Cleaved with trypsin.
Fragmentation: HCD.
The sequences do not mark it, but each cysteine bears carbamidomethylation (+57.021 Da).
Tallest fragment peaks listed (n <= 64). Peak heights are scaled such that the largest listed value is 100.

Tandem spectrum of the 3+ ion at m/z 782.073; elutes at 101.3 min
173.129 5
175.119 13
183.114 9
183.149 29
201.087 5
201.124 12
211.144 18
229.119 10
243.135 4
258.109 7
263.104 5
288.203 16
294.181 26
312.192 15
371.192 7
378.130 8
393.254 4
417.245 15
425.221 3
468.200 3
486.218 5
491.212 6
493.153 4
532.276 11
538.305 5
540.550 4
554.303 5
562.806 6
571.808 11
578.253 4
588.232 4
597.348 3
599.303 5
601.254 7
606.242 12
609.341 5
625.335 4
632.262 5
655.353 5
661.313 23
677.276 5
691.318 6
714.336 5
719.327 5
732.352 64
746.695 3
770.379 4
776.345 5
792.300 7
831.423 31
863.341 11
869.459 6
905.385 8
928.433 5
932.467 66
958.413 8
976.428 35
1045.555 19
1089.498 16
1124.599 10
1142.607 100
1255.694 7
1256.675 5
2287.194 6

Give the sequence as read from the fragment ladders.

Precursor record: m/z 782.073 | charge 3+ | neutral mass 2343.197 Da.

y ions read from the C-terminal end; the starting point is water plus a proton (19.018):
y1 175.119: +156.101 = R
y2 288.203: +113.084 = L/I
y3 417.245: +129.042 = E
y4 532.276: +115.031 = D
y5 661.313: +129.037 = E
y6 732.352: +71.039 = A
y7 831.423: +99.071 = V
y8 932.467: +101.044 = T
y9 1045.555: +113.088 = L/I
y10 1142.607: +97.052 = P
y11 1255.694: +113.087 = L/I
Whole peptide (MH+) minus the last y ion: 1088.51 = an unresolved gap

The b ladder begins at 1.007 (a proton) and is read from the N-terminus:
b2 229.119: +228.112 = a mass that would fit D + L/I, or E + V, or M + P
b4 491.212: +262.093 = a mass that would fit D + F, or M + M
b5 606.242: +115.030 = D
b6 719.327: +113.085 = L/I
b7 776.345: +57.018 = G
b8 905.385: +129.040 = E
b9 976.428: +71.043 = A

From b 976.428, y 1255.694 and the neutral mass: 113.09 = L/I

The steps fix [gap 228.112][gap 262.093]DLGEALLPLTVAEDELR, where a mass stands for residues that they leave open. Any L could be I.

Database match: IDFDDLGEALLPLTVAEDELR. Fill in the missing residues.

228.112 Da is ID, whose residues add up to 228.111.
262.093 Da is FD, whose residues add up to 262.095.
Whole peptide: calculated 2343.185 Da, measured 2343.197.

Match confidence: 0.99
Peak annotations:
m/z 1142.607: y10
m/z 932.467: y8
m/z 732.352: y6
m/z 976.428: b9
m/z 831.423: y7
m/z 183.149: int LP-CO
m/z 294.181: int PLT-H2O
m/z 661.313: y5
m/z 1045.555: y9
m/z 211.144: int LP
m/z 288.203: y2
m/z 312.192: int PLT
m/z 417.245: y3
m/z 175.119: y1
m/z 606.242: b5
m/z 201.124: a2
m/z 532.276: y4
m/z 571.808: y10^2+
m/z 1124.599: y10-H2O
m/z 229.119: b2
m/z 905.385: b8
m/z 958.413: b9-H2O
m/z 378.130: int DFD
m/z 1255.694: y11
m/z 258.109: int GEA
m/z 371.192: int LGEA
m/z 562.806: y10-H2O^2+
m/z 491.212: b4
m/z 719.327: b6
m/z 776.345: b7
m/z 263.104: int DF
m/z 201.087: int EA
m/z 714.336: y6-H2O
m/z 243.135: int EL
m/z 588.232: b5-H2O